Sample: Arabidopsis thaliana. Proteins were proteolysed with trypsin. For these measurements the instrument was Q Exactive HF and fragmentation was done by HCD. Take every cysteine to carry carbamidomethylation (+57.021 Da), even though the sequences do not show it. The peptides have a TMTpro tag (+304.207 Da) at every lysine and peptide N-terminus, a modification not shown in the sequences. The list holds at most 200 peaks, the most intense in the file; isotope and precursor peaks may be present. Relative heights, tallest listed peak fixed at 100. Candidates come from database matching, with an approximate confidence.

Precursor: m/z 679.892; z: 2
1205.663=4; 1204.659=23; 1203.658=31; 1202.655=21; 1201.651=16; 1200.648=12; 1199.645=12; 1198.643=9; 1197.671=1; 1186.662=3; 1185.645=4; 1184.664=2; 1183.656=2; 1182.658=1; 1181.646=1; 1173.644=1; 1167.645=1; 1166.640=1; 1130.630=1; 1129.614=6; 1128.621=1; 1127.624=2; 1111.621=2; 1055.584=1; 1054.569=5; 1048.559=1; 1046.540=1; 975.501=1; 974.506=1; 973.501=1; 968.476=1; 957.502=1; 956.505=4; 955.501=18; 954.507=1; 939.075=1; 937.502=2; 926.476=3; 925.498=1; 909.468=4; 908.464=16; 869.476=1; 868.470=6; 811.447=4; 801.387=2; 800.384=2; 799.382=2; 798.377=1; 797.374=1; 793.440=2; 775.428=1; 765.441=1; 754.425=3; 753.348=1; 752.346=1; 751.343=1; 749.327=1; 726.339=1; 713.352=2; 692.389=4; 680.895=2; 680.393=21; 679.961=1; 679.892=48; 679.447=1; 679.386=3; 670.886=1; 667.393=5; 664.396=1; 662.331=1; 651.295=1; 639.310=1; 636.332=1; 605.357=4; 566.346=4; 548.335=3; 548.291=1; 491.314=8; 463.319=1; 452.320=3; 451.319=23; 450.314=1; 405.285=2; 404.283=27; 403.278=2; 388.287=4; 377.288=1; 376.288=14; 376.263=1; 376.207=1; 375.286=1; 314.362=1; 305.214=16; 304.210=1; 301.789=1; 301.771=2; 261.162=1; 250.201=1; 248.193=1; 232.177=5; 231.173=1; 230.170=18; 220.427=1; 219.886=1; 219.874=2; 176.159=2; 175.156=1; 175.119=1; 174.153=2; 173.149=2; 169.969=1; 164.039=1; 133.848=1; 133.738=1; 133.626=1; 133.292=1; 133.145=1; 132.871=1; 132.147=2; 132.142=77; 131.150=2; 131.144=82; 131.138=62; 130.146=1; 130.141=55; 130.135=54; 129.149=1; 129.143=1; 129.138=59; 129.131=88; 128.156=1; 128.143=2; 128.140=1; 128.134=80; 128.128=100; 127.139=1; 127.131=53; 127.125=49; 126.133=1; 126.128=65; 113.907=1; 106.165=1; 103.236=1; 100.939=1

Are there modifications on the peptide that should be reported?
None.

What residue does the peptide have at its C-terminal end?
K (lysine).

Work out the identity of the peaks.
y1 +K: 451.319
y2 +D: 566.346
y3 +T: 667.393
y4 +S: 754.425
y5 +G: 811.447
y6 +G: 868.470
y7 +S: 955.501
b1 +V: 404.283
b2 +S: 491.314
b3 +G: 548.335
b4 +G: 605.357
b5 +S: 692.389
b6 +T: 793.440
b7 +D: 908.464
b6-H2O: 775.428
a1: 376.288
a2: 463.319
a5: 664.396
a6: 765.441
precursor-H2O 2+: 670.886
precursor 2+: 679.892
intact tag: 305.214
reporter: 126.128
reporter: 126.133
reporter: 127.125
reporter: 127.131
reporter: 127.139
reporter: 128.128
reporter: 128.134
reporter: 128.140
reporter: 128.143
reporter: 129.131
reporter: 129.138
reporter: 129.143
reporter: 130.135
reporter: 130.141
reporter: 130.146
reporter: 131.138
reporter: 131.144
reporter: 131.150
reporter: 132.142
reporter: 132.147
reporter: 133.145
a1 13C: 377.288
b1 13C: 405.285
y1 13C: 452.320
precursor 2+ 13C: 680.393
precursor 2+ 13C2: 680.895
y6 13C: 869.476
b7 13C: 909.468
y7 13C: 956.505
y7 13C2: 957.502

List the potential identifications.
VSGGSTDK, secure